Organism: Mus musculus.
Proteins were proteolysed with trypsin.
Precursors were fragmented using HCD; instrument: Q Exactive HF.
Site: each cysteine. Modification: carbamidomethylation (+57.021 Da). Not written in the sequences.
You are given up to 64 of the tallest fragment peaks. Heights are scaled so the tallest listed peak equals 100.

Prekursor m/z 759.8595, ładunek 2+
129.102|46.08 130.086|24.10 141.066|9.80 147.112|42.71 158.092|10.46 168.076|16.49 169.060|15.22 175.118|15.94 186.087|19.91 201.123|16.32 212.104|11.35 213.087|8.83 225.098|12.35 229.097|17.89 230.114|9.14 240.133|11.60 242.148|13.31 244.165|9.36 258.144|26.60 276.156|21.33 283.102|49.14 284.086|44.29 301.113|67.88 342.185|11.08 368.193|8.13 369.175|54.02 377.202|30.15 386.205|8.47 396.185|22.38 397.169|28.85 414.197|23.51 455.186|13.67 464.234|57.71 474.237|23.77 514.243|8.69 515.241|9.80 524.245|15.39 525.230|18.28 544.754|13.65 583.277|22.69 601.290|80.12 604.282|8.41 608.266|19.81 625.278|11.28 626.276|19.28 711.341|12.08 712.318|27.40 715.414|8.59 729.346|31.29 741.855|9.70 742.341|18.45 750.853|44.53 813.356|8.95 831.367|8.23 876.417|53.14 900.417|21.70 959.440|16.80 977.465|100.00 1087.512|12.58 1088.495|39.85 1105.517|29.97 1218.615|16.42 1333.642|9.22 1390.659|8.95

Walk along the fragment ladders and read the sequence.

The precursor is at m/z 759.8595, its charge is 2+, and its neutral mass is 1517.704 Da.

y-ion ladder, read starting at the C-terminus, from H2O plus a proton (19.018):
y1 147.112: +128.094 = K
y2 276.156: +129.044 = E
y3 377.202: +101.046 = T
y4 464.234: +87.032 = S
y5 601.290: +137.056 = H
y6 729.346: +128.056 = Q
y7 876.417: +147.071 = F
y8 977.465: +101.048 = T
y9 1105.517: +128.052 = Q
y10 1218.615: +113.098 = L/I
y11 1333.642: +115.027 = D
y12 1390.659: +57.017 = G
From the end of the y ladder to the whole peptide (MH+): 128.05 = Q

Reading from the N-terminal end, the b series starts at a proton (1.007):
b2 186.087: +185.080 = tentatively A + N, or G + Q, order unknown
b3 301.113: +115.026 = D
b4 414.197: +113.084 = L/I

The match is QGDLQTFQHSTEK (calculated mass 1517.711 Da). The mass differences alone cannot distinguish L from I.

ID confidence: confident
Ions assigned:
129.102	y1-H2O
130.086	y1-NH3
147.112	y1
158.092	a2
168.076	b2-H2O
169.060	b2-NH3
186.087	b2
212.104	internal QT-H2O
225.098	internal HS
230.114	internal QT
242.148	internal LQ
258.144	y2-H2O
276.156	y2
283.102	b3-H2O
284.086	b3-NH3
301.113	b3
377.202	y3
386.205	a4
396.185	b4-H2O
397.169	b4-NH3
414.197	b4
455.186	internal HSTE
464.234	y4
524.245	b5-H2O
525.230	b5-NH3
544.754	y9-NH3++
583.277	y5-H2O
601.290	y5
626.276	b6-NH3
711.341	y6-H2O
712.318	y6-NH3
729.346	y6
750.853	parent-H2O++
876.417	y7
900.417	b8-H2O
977.465	y8
1087.512	y9-H2O
1088.495	y9-NH3
1105.517	y9
1218.615	y10
1333.642	y11
1390.659	y12